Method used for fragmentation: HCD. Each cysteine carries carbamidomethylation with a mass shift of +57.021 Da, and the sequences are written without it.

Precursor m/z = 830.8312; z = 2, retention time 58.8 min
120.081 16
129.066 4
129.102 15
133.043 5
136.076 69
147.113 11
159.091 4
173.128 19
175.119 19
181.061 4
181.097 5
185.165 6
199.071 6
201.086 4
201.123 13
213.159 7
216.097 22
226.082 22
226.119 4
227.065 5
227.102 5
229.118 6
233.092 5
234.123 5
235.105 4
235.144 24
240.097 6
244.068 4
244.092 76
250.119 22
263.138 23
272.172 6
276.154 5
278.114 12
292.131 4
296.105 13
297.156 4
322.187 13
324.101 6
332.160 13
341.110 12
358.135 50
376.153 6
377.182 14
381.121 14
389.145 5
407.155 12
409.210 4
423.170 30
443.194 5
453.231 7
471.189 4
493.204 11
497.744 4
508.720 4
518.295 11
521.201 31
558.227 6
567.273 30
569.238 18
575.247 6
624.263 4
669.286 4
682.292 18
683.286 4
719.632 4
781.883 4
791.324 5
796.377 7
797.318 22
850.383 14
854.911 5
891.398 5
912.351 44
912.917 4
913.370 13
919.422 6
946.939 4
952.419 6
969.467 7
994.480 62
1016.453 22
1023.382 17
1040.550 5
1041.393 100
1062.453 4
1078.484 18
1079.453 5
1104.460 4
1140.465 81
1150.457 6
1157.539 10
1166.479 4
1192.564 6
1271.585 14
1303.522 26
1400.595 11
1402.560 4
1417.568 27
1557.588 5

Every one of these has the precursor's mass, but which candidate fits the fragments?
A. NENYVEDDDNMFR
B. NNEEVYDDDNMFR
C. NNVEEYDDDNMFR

NENYVEDDDNMFR, choice A. Match counts for b and y ions: 14 for A, 9 for B and 7 for C.

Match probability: 99%
Annotated peaks:
m/z 175.119: y1 +R
m/z 322.187: y2 +F
m/z 453.231: y3 +M
m/z 567.273: y4 +N
m/z 682.292: y5 +D
m/z 797.318: y6 +D
m/z 912.351: y7 +D
m/z 1041.393: y8 +E
m/z 1140.465: y9 +V
m/z 1303.522: y10 +Y
m/z 1417.568: y11 +N
m/z 244.092: b2 +NE
m/z 358.135: b3 +N
m/z 521.201: b4 +Y
m/z 1023.382: y8-18
m/z 226.082: b2-18
m/z 227.065: b2-17
m/z 341.110: b3-17
m/z 216.097: a2
m/z 493.204: a4
m/z 201.123: int VE-28
m/z 229.118: int VE
m/z 235.144: int YV-28
m/z 250.119: int NY-28
m/z 263.138: int YV
m/z 278.114: int NY
m/z 377.182: int NYV
m/z 389.145: int ENY-18
m/z 407.155: int ENY
m/z 120.081: immonium F
m/z 136.076: immonium Y